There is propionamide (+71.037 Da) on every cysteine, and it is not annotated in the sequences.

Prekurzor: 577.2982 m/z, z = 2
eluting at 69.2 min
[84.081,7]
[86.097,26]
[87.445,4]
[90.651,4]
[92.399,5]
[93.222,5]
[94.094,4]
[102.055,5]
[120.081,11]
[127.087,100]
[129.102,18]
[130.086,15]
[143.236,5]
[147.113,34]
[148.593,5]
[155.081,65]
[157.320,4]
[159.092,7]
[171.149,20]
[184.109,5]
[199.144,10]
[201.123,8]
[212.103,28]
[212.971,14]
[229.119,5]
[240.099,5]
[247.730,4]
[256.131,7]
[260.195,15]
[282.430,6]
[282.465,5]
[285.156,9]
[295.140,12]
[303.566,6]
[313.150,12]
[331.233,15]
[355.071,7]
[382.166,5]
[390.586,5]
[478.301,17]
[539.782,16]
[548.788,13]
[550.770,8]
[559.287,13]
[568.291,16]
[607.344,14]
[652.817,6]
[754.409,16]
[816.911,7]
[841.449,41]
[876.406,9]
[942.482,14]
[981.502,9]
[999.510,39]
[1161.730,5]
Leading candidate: GPGTSFEFALK
Assignment confidence: very high, 99%
Alternative assignments: n/a
Share of listed intensity explained: 76%
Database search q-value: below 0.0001
What each peak is:
84.081: Imm-K-NH3
86.097: Imm-L/I
102.055: Imm-E
120.081: Imm-F
127.087: a2
129.102: y1-H2O
130.086: y1-NH3
147.113: y1
155.081: b2
184.109: a3
212.103: b3
256.131: int(PGT)
260.195: y2
285.156: a4
295.140: b4-H2O
313.150: b4
331.233: y3
382.166: b5-H2O
478.301: y4
539.782: y10-H2O^2
548.788: y10^2
568.291: parent-H2O^2
607.344: y5
754.409: y6
841.449: y7
942.482: y8
981.502: y9-H2O
999.510: y9

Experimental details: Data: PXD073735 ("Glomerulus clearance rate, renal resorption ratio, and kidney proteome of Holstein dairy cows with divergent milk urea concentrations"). The sample was obtained from Bos taurus. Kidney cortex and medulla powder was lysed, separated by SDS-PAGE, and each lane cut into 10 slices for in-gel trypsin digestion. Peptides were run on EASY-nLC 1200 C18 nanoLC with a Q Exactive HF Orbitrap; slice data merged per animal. The enzyme used for digestion was trypsin. Instrument: Q Exactive HF.